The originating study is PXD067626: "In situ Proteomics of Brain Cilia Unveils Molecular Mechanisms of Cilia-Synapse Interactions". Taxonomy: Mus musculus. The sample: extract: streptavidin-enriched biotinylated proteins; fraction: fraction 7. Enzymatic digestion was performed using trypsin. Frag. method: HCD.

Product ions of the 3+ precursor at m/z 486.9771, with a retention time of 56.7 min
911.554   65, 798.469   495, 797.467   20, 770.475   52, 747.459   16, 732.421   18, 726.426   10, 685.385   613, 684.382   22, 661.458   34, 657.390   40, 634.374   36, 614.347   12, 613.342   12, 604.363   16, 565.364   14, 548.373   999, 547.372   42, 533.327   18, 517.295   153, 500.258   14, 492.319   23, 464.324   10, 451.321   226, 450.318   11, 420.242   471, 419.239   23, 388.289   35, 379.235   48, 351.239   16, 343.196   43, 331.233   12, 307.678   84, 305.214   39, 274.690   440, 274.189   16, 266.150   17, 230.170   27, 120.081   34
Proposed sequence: [TMTpro]-DPPALLPK[TMTpro], probability 0.99
Mass error: -0.6 ppm | Intensity explained: 87% | Source protein: Multiple epidermal growth factor-like domains protein 10 (Megf10, Q6DIB5) | Protein positions: 1035-1042 | Order not shown by the fragments: none
Assignments: 266.15 [internal-PPA], 274.69 [y2^2], 305.21 [tag ion], 331.23 [y3^2], 379.24 [internal-PPAL], 420.24 [b1], 451.32 [y1], 492.32 [internal-PPALL], 517.30 [b2], 548.37 [y2], 614.35 [b3], 657.39 [a4], 661.46 [y3], 685.39 [b4], 770.48 [a5], 798.47 [b5], 911.55 [b6]
Further peaks fit a co-eluting peptide: [TMTpro]-DIAQLLTHSR [z=3] - 500.26 [y4], 533.33 [b2], 604.36 [b3], 613.34 [y5], 726.43 [y6], 732.42 [b4]